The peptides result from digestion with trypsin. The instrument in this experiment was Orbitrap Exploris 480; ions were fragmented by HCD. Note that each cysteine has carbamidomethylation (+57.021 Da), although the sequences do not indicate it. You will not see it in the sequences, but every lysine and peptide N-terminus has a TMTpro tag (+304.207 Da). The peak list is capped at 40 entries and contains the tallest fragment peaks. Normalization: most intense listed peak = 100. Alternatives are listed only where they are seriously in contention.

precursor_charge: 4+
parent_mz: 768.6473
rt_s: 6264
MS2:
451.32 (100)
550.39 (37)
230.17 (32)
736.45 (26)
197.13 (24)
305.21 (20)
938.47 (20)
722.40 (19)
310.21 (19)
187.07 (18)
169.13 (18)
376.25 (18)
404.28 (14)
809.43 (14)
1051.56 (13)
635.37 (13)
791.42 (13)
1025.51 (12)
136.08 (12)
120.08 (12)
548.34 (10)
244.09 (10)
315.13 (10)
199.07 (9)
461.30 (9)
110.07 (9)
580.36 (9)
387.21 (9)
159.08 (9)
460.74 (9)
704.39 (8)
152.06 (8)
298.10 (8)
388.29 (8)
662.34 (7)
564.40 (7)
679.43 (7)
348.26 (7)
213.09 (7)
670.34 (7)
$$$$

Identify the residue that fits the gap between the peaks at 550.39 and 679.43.
The spacing of 129.04 matches glutamate (E), whose residue mass is 129.04.

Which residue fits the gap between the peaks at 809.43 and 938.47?
The distance between the peaks is 129.04, which fits the residue mass of glutamate (E), 129.04.

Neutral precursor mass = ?
Multiplying (m/z − 1.00728) by 4 gives a neutral mass of 3070.560 Da.

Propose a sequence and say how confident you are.
VGSSSSESCAQDLPVLVGEEGEVK (firm)

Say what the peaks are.
159.08 [internal GE-CO], 169.13 [internal PV-CO], 187.07 [internal GE], 197.13 [internal PV], 244.09 [internal QD], 305.21 [intact tag], 310.21 [internal LPV], 315.13 [internal AQD], 404.28 [b1], 451.32 [y1], 461.30 [b2], 548.34 [b3], 550.39 [y2], 635.37 [b4], 679.43 [y3], 704.39 [b5-H2O], 722.40 [b5], 736.45 [y4], 791.42 [b6-H2O], 809.43 [b6], 938.47 [b7], 1025.51 [b8], 1051.56 [y7]

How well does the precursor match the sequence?
The calculated m/z comes out at 768.6479, for an error of -0.8 ppm.

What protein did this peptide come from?
Protein SCAF11 (SCAF11, Q99590), residues 470 to 493.

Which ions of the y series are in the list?
y1, y2, y3, y4 and y7.

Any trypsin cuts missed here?
No missed cleavages.